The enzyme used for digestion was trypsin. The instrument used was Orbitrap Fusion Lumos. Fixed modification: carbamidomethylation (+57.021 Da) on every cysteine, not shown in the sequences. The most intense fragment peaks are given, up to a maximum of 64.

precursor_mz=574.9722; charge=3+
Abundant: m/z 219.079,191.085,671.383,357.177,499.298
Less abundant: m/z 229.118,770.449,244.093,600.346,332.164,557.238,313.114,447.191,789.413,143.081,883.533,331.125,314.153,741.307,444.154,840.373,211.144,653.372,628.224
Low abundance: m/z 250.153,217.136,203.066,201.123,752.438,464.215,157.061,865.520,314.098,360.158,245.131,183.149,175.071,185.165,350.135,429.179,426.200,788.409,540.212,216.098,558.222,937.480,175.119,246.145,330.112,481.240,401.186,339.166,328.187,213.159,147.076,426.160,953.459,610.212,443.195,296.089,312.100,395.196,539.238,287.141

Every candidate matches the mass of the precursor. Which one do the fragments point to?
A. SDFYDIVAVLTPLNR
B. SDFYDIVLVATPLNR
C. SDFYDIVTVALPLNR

Option: B; peptide: SDFYDIVLVATPLNR.

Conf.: confident
Peak assignments:
mz,ion
175.119,y1+
499.298,y4+
250.153,y4++
600.346,y5+
671.383,y6+
770.449,y7+
883.533,y8+
203.066,b2+
350.135,b3+
628.224,b5+
741.307,b6+
840.373,b7+
953.459,b8+
653.372,y6-H2O+
752.438,y7-H2O+
865.520,y8-H2O+
610.212,b5-H2O+
175.071,a2+
328.187,int DIV